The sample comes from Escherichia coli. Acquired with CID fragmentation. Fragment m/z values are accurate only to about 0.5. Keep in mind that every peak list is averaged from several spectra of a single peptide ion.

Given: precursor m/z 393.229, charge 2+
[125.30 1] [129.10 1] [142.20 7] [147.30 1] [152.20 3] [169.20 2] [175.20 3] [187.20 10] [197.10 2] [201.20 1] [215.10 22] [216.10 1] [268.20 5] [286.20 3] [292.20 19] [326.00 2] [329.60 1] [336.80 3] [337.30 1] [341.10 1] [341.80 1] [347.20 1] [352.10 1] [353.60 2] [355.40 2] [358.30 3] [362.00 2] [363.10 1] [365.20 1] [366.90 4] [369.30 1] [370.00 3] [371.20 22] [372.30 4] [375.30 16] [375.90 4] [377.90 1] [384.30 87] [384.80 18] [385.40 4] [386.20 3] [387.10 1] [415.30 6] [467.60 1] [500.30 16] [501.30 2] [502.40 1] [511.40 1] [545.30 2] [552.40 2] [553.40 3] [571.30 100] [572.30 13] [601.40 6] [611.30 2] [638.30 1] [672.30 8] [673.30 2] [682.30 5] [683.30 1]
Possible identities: {"LTAEPVR": "98%"}
Formula: C34H60N10O11
Monoisotopic mass: 784.4443 Da
Explained intensity: 69%
Ions assigned:
175.20,y1
187.20,a2
215.10,b2
268.20,b3-H2O
286.20,b3
336.80,y6++
371.20,y3
372.30,y3 isotope
384.30,precursor-H2O++
415.30,b4
500.30,y4
501.30,y4 isotope
571.30,y5
572.30,y5 isotope
672.30,y6
673.30,y6 isotope